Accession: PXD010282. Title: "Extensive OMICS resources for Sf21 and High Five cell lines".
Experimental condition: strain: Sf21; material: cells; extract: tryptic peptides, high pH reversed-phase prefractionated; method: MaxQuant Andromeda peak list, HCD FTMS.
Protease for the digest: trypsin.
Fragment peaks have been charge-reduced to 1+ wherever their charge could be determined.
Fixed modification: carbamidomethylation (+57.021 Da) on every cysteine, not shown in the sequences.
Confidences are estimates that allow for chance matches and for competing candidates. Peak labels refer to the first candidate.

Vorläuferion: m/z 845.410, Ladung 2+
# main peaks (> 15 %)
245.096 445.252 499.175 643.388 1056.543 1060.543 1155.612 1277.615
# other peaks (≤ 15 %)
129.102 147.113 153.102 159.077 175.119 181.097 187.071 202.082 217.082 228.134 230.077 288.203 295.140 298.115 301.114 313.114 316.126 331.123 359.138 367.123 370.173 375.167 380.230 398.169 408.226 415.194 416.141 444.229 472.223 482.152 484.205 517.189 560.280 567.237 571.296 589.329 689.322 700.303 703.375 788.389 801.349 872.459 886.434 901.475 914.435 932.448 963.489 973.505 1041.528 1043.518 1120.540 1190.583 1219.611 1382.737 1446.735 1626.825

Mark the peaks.
147.113 y1 +K, 589.329 y5, 703.375 y6 +N, 963.489 y8 +PY, 1060.543 y9 +P, 187.071 b2 +DA, 301.114 b3 +N, 416.141 b4 +D, 517.189 b5 +T, 129.102 y1-H2O, 1043.518 y9-NH3, 1155.612 y10-H2O, 499.175 b5-H2O, 159.077 a2, 313.114 int(NDT-H2O), 331.123 int(NDT), 375.167 int(PYN), 472.223 int(PPYN), 700.303 int(PPYNNN)

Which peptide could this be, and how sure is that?
DANDTIPPYNNNTLK
Estimated probability: 0.99
Could also be: none

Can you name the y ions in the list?
y1, y5, y6, y8 and y9.

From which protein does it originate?
Uncharacterized protein LOC118261877 (LOC118261877, A0A9R0E1E9, Spodoptera frugiperda), residues 551 to 565 (not unique: other genes encoding it, 1).